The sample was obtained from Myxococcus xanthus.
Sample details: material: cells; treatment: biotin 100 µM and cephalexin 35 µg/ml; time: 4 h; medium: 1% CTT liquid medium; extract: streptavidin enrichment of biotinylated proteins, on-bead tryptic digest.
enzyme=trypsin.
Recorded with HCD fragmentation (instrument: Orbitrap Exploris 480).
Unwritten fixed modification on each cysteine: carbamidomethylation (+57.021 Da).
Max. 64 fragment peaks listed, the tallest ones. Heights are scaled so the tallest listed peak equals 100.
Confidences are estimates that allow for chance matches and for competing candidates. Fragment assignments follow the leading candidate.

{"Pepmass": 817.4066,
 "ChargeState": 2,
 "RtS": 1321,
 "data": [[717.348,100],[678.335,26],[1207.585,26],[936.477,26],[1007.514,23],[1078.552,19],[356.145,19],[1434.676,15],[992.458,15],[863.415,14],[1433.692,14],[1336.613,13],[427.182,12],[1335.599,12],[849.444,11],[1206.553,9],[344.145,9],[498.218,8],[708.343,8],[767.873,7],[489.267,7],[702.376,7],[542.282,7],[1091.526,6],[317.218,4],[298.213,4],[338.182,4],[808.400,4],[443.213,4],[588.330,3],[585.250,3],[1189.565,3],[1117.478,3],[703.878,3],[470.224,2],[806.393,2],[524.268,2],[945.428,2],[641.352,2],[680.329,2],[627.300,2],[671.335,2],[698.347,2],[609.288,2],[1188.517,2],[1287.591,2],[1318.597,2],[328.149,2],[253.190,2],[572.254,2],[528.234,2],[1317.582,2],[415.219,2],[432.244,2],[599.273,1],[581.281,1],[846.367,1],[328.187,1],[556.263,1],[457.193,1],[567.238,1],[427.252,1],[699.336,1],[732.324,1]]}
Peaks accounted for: 317.22 = y3 | 328.15 = TPE internal | 356.15 = PEE internal | 415.22 = y4-NH3 | 427.18 = PEEA internal | 432.24 = y4 | 457.19 = TPEE internal | 489.27 = y5 | 498.22 = PEEAA internal | 556.26 = b5 | 585.25 = PEEAAS internal | 588.33 = y6 | 609.29 = b6-H2O | 627.30 = b6 | 680.33 = b7-H2O | 702.38 = y7 | 708.34 = y14-H2O++ | 717.35 = y14++ | 767.87 = y15++ | 808.40 = precursor-H2O++ | 849.44 = y8 | 936.48 = y9 | 1007.51 = y10 | 1078.55 = y11 | 1207.59 = y12 | 1317.58 = b13 | 1318.60 = b13 isotope | 1433.69 = y14
First choice: VTPEEAASFNVGDAVK (very high, 99%)
Molecular formula: C71H112N18O26; Monoisotopic mass: 1632.7995 Da; Mass error: -0.5 ppm; Matched intensity: 64%; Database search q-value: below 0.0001; Protein match: Large ribosomal subunit protein uL3 (rplC, Q1D706); Species: Myxococcus xanthus
Likely interfering peptide: VVVEDVEGQPGWYR/2 at m/z 816.90, with 298.21 = b3 | 338.18 = y2 | 427.25 = b4 | 542.28 = b5 | 581.28 = y4 | 641.35 = b6 | 678.34 = y5 | 806.39 = y6 | 863.42 = y7 | 992.46 = y8 | 1091.53 = y9 | 1206.55 = y10 | 1335.60 = y11